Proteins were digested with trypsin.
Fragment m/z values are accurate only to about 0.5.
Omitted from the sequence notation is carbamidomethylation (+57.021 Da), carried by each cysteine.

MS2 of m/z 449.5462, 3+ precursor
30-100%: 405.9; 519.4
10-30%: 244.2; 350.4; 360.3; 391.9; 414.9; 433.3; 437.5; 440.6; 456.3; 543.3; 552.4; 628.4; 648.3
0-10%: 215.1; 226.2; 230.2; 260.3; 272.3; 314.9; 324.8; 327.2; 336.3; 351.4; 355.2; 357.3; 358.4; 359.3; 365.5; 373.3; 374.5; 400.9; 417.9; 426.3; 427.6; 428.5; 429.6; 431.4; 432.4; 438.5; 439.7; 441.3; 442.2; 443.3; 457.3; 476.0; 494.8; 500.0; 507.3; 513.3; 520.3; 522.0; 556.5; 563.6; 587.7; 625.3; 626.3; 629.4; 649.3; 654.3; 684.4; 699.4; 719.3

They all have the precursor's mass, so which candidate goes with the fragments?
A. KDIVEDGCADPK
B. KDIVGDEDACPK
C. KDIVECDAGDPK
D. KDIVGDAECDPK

It's D: KDIVGDAECDPK. Ion types: b and y; matched: 8 for A, 10 for B, 7 for C and 19 for D.

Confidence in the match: 0.99
Marked peaks:
244.2 → y2
350.4 → b7^2+
357.3 → b3
359.3 → y3
360.3 → y6^2+
405.9 → b8-H2O^2+
414.9 → b8^2+
456.3 → b4
513.3 → b5
519.4 → y4
520.3 → y4 isotope
543.3 → b10-H2O^2+ or y10-H2O^2+
552.4 → y10^2+ or b10^2+
628.4 → b6
629.4 → b6 isotope
648.3 → y5
649.3 → y5 isotope
699.4 → b7
719.3 → y6